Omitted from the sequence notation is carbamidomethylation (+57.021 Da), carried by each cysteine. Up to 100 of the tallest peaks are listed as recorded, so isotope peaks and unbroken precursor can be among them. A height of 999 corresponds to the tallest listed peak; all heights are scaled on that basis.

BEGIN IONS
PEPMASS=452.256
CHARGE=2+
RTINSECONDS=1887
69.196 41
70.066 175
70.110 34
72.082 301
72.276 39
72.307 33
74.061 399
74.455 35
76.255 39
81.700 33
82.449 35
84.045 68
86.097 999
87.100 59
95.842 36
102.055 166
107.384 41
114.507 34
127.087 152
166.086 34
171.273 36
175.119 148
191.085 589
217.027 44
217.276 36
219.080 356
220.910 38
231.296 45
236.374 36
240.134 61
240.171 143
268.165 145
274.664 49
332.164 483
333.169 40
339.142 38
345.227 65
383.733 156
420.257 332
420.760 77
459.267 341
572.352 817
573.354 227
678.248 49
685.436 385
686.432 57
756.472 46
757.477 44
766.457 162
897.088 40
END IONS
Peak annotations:
72.082 → imm V
86.097 → imm L/I
87.100 → imm L/I isotope
175.119 → y1
191.085 → a2
219.080 → b2
268.165 → b3-CH4SO
332.164 → b3
333.169 → b3 isotope
345.227 → y3
420.257 → precursor-CH4SO²⁺
420.760 → precursor-CH4SO²⁺ isotope
459.267 → y4
572.352 → y5
573.354 → y5 isotope
685.436 → y6
756.472 → y7
757.477 → y7 isotope
What it could be: {"M[Oxidation]AILNVAR": "almost certain"}
Formula: C38H70N12O11S
Calculated monoisotopic mass: 902.5008 Da
Explained intensity: 70%
Bonds covered: 6 of 7
From protein: Glycogen phosphorylase (glgP, P73511)

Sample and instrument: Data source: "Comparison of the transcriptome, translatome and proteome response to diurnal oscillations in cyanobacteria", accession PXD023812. This one is from Synechocystis sp. PCC 6803 substr. GT-I. The enzyme used for digestion was trypsin. Instrument: Q Exactive HF; fragmentation: HCD.